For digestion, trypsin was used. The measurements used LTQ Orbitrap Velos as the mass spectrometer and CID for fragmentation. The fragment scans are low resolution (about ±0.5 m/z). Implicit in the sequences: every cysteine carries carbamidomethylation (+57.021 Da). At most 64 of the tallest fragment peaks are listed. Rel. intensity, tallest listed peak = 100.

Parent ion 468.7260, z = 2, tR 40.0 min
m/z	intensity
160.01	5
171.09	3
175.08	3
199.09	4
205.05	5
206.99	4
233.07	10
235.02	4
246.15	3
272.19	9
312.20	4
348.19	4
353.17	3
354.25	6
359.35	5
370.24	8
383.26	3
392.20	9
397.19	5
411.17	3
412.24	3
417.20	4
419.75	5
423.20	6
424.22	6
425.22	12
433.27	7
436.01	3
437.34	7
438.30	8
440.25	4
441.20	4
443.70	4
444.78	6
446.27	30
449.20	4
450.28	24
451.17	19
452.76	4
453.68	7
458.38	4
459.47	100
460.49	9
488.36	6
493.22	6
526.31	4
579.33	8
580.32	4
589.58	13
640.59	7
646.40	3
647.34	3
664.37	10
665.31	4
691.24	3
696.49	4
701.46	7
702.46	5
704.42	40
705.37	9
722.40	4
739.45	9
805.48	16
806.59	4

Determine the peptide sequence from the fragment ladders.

For precursor m/z 468.7260 and charge 2+: neutral mass 935.437 Da.

y series, read from the C-terminus, beginning at water plus a proton (19.018):
y1 175.08: +156.06 = R
y2 246.15: +71.07 = A
y3 359.35: +113.20 = L/I
y4 488.36: +129.01 = E
y5 589.58: +101.22 = T
y6 704.42: +114.84 = D
y7 805.48: +101.06 = T
From the last y ion to the whole peptide (MH+): 130.96 = M

b-ion series, N-terminus onward, starting at 1.007 (a proton):
b2 233.07: +232.06 = a gap, perhaps M + T
b3 348.19: +115.12 = D
b4 449.20: +101.01 = T

The peptide comes out as MTDTELAR, calculated mass 935.438 Da. The ladders do not distinguish L from I.

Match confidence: 99%
Peak labels:
m/z 175.08: y1
m/z 233.07: b2
m/z 246.15: y2
m/z 348.19: b3
m/z 359.35: y3
m/z 449.20: b4
m/z 459.47: parent-H2O²⁺
m/z 488.36: y4
m/z 589.58: y5
m/z 704.42: y6
m/z 705.37: y6+i
m/z 805.48: y7
m/z 806.59: y7+i